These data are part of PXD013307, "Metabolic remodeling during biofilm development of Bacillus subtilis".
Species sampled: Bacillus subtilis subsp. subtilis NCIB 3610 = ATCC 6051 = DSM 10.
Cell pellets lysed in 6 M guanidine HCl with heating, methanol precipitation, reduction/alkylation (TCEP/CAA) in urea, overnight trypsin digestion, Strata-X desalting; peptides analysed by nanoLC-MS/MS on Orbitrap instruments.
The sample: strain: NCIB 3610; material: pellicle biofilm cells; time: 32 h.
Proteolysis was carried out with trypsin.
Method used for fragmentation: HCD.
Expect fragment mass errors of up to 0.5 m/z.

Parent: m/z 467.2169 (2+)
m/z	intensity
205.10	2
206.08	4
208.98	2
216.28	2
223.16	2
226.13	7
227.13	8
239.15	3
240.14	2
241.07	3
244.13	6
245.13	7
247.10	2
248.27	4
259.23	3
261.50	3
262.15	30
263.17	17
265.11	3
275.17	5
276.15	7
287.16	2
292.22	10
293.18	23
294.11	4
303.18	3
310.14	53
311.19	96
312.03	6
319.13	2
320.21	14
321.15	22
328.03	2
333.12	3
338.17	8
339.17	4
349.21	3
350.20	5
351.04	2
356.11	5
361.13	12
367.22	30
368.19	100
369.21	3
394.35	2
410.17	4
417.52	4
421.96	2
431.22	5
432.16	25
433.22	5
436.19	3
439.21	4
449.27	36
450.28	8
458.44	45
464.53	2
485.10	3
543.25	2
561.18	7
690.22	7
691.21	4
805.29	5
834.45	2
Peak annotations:
| m/z | ion |
|---|---|
| 227.13 | b2-NH3 |
| 245.13 | y2-NH3 |
| 262.15 | y2 |
| 356.11 | b3-NH3 |
| 361.13 | y3 |
| 432.16 | y4 |
| 433.22 | y4 isotope |
| 458.44 | precursor-H2O^2+ |
| 485.10 | b4-NH3 |
| 543.25 | y5-H2O |
| 561.18 | y5 |
| 690.22 | y6 |
| 805.29 | y7 |
Leading candidate: QDEEAVSR [0.99]
Error: -0.7 ppm | Intensity explained: 23% | Bond coverage: 6 of 7 | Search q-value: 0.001 | Source protein: Putative oxidoreductase YtkK (ytkK, O34308) | Position in protein: 34-41 | Measured neutral mass: 932.419 Da